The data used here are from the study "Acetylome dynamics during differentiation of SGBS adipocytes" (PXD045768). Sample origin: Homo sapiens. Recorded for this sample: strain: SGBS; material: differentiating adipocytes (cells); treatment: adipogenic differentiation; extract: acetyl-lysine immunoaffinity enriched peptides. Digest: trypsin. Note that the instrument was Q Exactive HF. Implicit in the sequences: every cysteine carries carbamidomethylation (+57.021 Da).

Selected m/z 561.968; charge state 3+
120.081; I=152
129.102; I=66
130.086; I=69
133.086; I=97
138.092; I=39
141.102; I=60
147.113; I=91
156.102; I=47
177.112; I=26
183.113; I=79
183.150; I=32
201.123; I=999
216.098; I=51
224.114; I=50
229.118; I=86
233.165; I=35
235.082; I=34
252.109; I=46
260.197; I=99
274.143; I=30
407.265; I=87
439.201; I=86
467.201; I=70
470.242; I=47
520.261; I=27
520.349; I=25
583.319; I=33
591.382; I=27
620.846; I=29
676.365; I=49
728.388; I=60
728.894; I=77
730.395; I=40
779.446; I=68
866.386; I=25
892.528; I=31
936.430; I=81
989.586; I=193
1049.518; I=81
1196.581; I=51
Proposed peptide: DLSQNHPLGMAIFLK - 0.99
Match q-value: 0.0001 | Species: Homo sapiens | Neutral mass: 1682.882 Da | Stretches of unproven order: D1-L2, S3-Q4, N5-H6, G9-M10
Peak annotations:
mz,ion
120.081,imm(F)
129.102,y(1)-H2O
130.086,y(1)-NH3
147.113,y(1)
201.123,a(2)
216.098,int(SQ)
224.114,int(NH-CO)
229.118,b(2)
252.109,int(NH)
260.197,y(2)
407.265,y(3)
467.201,int(SQNH)
470.242,int(PLGMA)
520.349,y(4)
591.382,y(5)
620.846,y(11)++
676.365,y(12)-NH3++
728.388,y(13)++
728.894,y(13)++ isotope
779.446,y(7)
892.528,y(8)
989.586,y(9)